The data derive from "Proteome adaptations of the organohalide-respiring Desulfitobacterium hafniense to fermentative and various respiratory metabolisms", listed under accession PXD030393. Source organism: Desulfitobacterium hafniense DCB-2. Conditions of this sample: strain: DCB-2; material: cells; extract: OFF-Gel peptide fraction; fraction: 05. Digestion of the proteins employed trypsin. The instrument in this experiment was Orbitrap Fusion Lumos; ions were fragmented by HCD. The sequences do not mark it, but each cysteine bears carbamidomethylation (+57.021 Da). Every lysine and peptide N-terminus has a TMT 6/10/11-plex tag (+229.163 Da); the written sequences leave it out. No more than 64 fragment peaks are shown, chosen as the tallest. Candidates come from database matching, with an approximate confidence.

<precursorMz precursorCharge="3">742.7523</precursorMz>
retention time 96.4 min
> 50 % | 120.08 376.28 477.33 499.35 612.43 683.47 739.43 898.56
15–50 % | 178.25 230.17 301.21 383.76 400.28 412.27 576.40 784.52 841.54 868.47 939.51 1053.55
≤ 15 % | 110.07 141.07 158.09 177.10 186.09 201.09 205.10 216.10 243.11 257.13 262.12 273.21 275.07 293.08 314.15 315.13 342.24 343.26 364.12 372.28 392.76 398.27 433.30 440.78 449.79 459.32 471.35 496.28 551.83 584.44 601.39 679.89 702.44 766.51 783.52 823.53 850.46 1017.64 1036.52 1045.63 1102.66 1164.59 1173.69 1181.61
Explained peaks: 376.28 [y1 +K]; 477.33 [y2 +T]; 576.40 [y3 +V]; 739.43 [y4 +M[Dioxidation]]; 868.47 [y5 +E]; 939.51 [y6 +A]; 1053.55 [y7 +N]; 1181.61 [y9 +GA]; 301.21 [b1 +A]; 400.28 [b2 +V]; 499.35 [b3 +V]; 612.43 [b4 +L]; 683.47 [b5 +A]; 784.52 [b6 +T]; 841.54 [b7 +G]; 898.56 [b8 +G]; 1045.63 [b9 +F]; 1102.66 [b10 +G]; 1173.69 [b11 +A]; 459.32 [y2-H2O]; 850.46 [y5-H2O]; 1036.52 [y7-NH3]; 1164.59 [y9-NH3]; 766.51 [b6-H2O]; 823.53 [b7-H2O]; 273.21 [a1]; 372.28 [a2]; 471.35 [a3]; 584.44 [a4]; 1017.64 [a9]; 158.09 [internal AN-CO]; 177.10 [internal GF-CO]; 186.09 [internal AN]; 201.09 [internal AE]; 205.10 [internal GF]; 216.10 [internal TGG]; 243.11 [internal GAN]; 257.13 [internal ANA]; 262.12 [internal GGF]; 275.07 [internal EM[Dioxidation]-H2O]; 293.08 [internal EM[Dioxidation]]; 314.15 [internal GANA]; 315.13 [internal NAE]; 364.12 [internal AEM[Dioxidation]]; 120.08 [immonium F]; 230.17 [cleaved tag]
Call: AVVLATGGFGANAEM[Dioxidation]VTK
How sure: 0.90
Mods: dioxidation on M15; Molecular formula: C92[13C]8H166N22[15N]2O30S; Calculated mass: 2225.2131 Da; From protein: Urocanate reductase (Dhaf_4309, B8FUP4); Organism: Desulfitobacterium hafniense; Measured neutral mass: 2225.235 Da